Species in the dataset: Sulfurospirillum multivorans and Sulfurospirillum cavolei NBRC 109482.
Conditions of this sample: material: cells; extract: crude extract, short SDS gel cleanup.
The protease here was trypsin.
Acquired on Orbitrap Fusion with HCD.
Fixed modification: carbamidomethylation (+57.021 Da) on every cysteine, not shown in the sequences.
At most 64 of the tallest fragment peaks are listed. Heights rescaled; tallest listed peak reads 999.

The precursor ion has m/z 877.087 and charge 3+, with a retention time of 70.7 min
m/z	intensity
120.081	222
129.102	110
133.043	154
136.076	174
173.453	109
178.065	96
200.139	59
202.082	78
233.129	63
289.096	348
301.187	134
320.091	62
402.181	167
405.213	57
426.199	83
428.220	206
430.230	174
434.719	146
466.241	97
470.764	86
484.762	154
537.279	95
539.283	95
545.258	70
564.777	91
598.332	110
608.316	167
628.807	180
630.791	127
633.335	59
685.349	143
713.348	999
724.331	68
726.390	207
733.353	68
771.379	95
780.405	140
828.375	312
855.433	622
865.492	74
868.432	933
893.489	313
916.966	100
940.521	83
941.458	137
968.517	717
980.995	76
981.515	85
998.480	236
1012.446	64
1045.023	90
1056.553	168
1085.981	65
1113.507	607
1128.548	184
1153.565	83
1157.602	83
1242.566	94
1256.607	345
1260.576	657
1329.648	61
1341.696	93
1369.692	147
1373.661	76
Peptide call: LREAYFIYTGDM[Oxidation]GDIPYAASFGR
Probability: 99%
Chemical formula: C120H173N29O36S
Calculated monoisotopic mass: 2628.2319 Da
Share of listed intensity explained: 25%
Bonds covered: 13 of 22
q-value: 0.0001
Source protein: DUF3373 domain-containing protein (SMUL_3260, A0AA86ARK4)
Position in protein: 152-174
Organism: Sulfurospirillum multivorans
Observed mass: 2628.239 Da
Fragment matches:
F immonium: 120.081
Y immonium: 136.076
internal-GDM[Oxidation]: 320.091
y8²⁺: 434.719
y4: 466.241
y5: 537.279
y6: 608.316
b5: 633.335
y7: 771.379
b6: 780.405
a7: 865.492
y8: 868.432
b7: 893.489
y9: 981.515
b8: 1056.553
y11: 1153.565
b9: 1157.602
b11: 1329.648